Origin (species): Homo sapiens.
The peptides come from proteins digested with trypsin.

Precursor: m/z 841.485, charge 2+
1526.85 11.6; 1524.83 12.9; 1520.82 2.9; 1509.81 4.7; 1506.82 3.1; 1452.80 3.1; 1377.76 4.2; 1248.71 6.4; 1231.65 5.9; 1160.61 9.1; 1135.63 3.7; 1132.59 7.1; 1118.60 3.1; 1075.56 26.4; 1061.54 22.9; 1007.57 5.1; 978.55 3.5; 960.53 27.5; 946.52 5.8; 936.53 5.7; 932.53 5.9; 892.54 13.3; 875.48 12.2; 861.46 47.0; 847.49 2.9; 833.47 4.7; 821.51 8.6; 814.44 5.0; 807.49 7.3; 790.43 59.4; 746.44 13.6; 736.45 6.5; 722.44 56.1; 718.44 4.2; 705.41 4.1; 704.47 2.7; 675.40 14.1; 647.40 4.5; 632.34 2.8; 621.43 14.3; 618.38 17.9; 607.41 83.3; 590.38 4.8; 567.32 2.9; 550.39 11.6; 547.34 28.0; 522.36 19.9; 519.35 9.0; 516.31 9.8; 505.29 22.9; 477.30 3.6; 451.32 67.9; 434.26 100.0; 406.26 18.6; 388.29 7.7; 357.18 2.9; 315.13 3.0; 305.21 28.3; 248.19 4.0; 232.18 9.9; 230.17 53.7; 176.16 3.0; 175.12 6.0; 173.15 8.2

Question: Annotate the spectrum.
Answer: y1 at 451.32 | y2 at 522.36 | y3 at 621.43 | y4 at 736.45 | y5 at 807.49 | y6 at 936.53 | y9 at 1248.71 | b1 at 434.26 | b2 at 505.29 | b3 at 618.38 | b4 at 746.44 | b5 at 875.48 | b6 at 946.52 | b7 at 1061.54 | b8 at 1160.61 | b9 at 1231.65 | y4-H2O at 718.44 | a1 at 406.26 | a2 at 477.30 | a3 at 590.38 | a5 at 847.49 | int(ADVA) at 357.18 | intact tag at 305.21

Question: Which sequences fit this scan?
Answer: (+304.21)-EALQEADVAK(+304.21)
Confidence: 99%

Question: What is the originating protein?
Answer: Disks large homolog 5 (DLG5, Q8TDM6), residues 511 to 520.

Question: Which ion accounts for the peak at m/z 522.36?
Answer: You are looking at y2 at m/z 522.36, which corresponds to the last 2 residues (AK), charge 1+.